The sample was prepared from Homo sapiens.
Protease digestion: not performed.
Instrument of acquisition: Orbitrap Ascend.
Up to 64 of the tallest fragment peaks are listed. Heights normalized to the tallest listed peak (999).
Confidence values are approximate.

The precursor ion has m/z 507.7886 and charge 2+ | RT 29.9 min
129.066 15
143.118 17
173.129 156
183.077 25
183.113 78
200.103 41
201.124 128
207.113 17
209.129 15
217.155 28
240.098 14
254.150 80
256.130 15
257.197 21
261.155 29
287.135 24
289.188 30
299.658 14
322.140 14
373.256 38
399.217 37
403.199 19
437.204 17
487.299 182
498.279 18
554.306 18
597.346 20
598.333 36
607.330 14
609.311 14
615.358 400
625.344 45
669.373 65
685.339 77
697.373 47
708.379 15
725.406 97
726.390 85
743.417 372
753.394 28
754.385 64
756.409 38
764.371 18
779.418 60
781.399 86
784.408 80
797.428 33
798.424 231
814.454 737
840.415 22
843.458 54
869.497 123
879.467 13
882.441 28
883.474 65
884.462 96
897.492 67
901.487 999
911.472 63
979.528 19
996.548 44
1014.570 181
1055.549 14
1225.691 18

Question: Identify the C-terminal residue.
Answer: Valine [V].

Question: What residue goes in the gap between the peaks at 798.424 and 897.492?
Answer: The residue matching the gap of 99.068 is valine (V), residue mass 99.068.

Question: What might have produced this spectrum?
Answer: ISAQQNRVV
Chance of being right: 0.99
Could also be: none

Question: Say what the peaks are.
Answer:
* 173.129 = a2
* 183.113 = b2-H2O
* 200.103 = internal-AQ
* 201.124 = b2
* 217.155 = y2
* 254.150 = b3-H2O
* 287.135 = internal-SAQ
* 373.256 = y3
* 399.217 = y7-NH3^2
* 487.299 = y4
* 498.279 = internal-QNRV
* 598.333 = y5-NH3
* 615.358 = y5
* 726.390 = y6-NH3
* 743.417 = y6
* 781.399 = b7-NH3
* 797.428 = y7-NH3
* 798.424 = b7
* 814.454 = y7
* 869.497 = a8
* 883.474 = y8-H2O
* 884.462 = y8-NH3
* 897.492 = b8
* 901.487 = y8
* 1014.570 = precursor

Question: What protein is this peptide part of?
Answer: Clathrin heavy chain 2 (CLTCL1, P53675), residues 170 to 178; it is shared, with other genes numbering 1.

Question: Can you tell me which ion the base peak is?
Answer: m/z 901.487, ion y8, the last 8 residues (SAQQNRVV), charge 1+.

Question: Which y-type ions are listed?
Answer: y2, y3, y4, y5, y6, y7 and y8.

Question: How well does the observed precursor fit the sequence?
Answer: By calculation the m/z is 507.7882, which means an error of +0.8 ppm.